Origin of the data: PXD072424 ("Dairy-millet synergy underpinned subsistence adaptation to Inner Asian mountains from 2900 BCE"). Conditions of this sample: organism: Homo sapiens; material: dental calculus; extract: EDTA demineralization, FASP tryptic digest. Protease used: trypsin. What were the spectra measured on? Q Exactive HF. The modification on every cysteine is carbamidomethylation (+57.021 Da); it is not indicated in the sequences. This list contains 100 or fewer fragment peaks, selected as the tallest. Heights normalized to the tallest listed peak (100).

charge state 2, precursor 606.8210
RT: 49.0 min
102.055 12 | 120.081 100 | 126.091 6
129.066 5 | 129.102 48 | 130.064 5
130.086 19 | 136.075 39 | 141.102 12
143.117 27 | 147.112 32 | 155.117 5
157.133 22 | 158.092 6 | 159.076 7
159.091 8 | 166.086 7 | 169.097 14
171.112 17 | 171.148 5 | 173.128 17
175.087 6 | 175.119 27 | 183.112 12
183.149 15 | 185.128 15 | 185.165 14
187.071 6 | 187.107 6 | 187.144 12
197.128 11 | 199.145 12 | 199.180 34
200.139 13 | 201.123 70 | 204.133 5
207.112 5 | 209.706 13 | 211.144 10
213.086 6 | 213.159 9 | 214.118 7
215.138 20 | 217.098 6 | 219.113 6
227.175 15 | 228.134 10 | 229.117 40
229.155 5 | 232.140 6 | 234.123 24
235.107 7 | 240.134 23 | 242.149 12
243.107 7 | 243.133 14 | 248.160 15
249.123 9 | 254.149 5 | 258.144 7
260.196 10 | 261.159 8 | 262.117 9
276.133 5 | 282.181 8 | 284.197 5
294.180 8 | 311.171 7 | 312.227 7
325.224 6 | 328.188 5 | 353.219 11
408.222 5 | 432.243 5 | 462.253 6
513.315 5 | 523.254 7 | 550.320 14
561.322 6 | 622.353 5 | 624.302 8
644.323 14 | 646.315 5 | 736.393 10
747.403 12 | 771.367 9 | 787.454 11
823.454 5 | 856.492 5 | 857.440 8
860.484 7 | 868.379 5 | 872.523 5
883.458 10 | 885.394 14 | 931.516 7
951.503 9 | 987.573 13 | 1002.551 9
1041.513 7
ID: NFETVFNTLK
Assignment confidence: 0.90
Mods: none
Precursor mass error: +7.3 ppm
Share of listed intensity explained: 21%
Residues the ladder does not order: N1-F2, E3-V5, F6-T8
Peak identities: 102.055 E immonium, 120.081 F immonium, 129.102 y1-H2O, 130.086 y1-NH3, 147.112 y1, 234.123 a2, 260.196 y2, 262.117 b2, 622.353 y5, 951.503 y8